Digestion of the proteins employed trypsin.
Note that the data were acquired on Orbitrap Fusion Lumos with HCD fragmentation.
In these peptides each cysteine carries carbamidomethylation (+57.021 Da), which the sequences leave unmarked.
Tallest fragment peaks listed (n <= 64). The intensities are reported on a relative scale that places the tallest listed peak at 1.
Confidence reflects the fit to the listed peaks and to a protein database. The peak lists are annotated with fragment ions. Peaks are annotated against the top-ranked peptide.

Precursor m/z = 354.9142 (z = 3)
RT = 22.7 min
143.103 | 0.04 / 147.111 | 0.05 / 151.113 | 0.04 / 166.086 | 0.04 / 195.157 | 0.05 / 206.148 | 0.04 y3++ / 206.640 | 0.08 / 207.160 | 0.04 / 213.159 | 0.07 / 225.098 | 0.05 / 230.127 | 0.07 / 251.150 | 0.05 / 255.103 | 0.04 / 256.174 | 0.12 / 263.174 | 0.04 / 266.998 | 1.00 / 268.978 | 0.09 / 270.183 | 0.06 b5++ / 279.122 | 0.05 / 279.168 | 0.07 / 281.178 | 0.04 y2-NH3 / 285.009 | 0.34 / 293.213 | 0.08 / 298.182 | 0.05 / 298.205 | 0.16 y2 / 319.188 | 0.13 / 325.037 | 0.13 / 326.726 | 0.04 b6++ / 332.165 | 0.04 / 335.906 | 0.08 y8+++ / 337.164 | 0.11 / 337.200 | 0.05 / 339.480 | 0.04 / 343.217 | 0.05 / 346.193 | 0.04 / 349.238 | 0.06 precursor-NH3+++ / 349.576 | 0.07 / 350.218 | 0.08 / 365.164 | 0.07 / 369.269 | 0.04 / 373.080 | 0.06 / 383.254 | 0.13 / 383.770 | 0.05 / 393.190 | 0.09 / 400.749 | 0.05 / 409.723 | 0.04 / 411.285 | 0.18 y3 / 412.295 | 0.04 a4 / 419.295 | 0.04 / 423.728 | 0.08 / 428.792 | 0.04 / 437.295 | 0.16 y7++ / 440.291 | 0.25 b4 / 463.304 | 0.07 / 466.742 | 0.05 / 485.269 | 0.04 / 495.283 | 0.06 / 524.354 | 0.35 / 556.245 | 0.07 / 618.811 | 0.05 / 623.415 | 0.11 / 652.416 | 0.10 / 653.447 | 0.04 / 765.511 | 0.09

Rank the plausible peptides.
GK[+4.0251]LHVLLFK[+4.0251] (confidence 95%)